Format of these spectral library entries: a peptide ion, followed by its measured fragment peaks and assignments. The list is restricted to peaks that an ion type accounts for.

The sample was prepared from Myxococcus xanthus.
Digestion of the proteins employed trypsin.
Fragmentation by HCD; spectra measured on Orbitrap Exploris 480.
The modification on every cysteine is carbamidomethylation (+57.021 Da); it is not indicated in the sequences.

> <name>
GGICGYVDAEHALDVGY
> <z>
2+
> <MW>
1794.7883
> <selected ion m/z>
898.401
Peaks
274.122/19 (int IC)
338.174/19 (y3)
360.169/27 (a4)
381.121/63 (int CGY)
388.166/36 (b4)
417.193/29 (a5)
445.186/22 (b5)
480.191/17 (int CGYV)
580.253/63 (b11^2)
608.252/40 (b6)
679.322/18 (a7)
707.320/28 (b7)
729.820/39 (b14^2)
774.381/34 (y7)
956.451/27 (y9-18)
974.460/26 (y9)
1071.474/70 (y10-18)
1089.483/87 (y10)
1170.548/61 (y11-18)
1188.554/90 (y11)
1230.539/30 (b12)
1343.614/32 (b13)
1351.610/34 (y12)
1408.642/100 (y13)
1458.635/52 (b14)
1568.667/39 (y14)
Confidence: 99%

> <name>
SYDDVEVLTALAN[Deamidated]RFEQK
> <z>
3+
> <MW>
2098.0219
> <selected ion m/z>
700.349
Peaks
251.104/39 (b2)
267.135/18 (y4-18^2)
275.171/7 (y2)
286.177/32 (int LTA)
330.128/9 (int DDV)
366.131/16 (b3)
459.172/16 (int DDVE)
481.151/12 (b4)
589.812/8 (y10^2)
646.352/10 (y11^2)
646.856/13 (y11^2 13C)
695.892/20 (y12^2)
751.419/7 (y13-18^2)
760.413/41 (y13^2)
805.391/10 (y6-17)
809.946/21 (y14^2)
867.468/27 (y15^2)
893.457/16 (y7)
924.974/100 (y16^2)
989.517/8 (y8-17)
1006.544/13 (y8)
1077.585/23 (y9)
1178.620/28 (y10)
1291.708/16 (y11)
Confidence: 85%

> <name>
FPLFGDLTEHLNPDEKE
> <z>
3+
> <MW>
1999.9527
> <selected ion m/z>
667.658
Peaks
258.144/19 (y2-18)
276.156/47 (y2)
342.130/17 (int PDE)
358.212/38 (b3)
387.189/20 (y3-18)
405.200/37 (y3)
470.226/23 (int PDEK)
482.223/28 (y8-18^2)
491.230/19 (y8^2)
579.287/19 (b10^2)
617.276/58 (y5)
618.634/56 (y16^3)
618.971/84 (y16^3 13C)
692.847/25 (b12^2)
731.311/28 (y6)
748.846/50 (y13^2)
798.889/22 (b14^2)
813.880/16 (y14-17^2)
822.379/100 (y14^2)
878.924/49 (y15^2)
891.471/17 (b8)
927.454/19 (b16^2)
981.468/16 (y8)
1092.497/16 (y9-18)
Confidence: 99%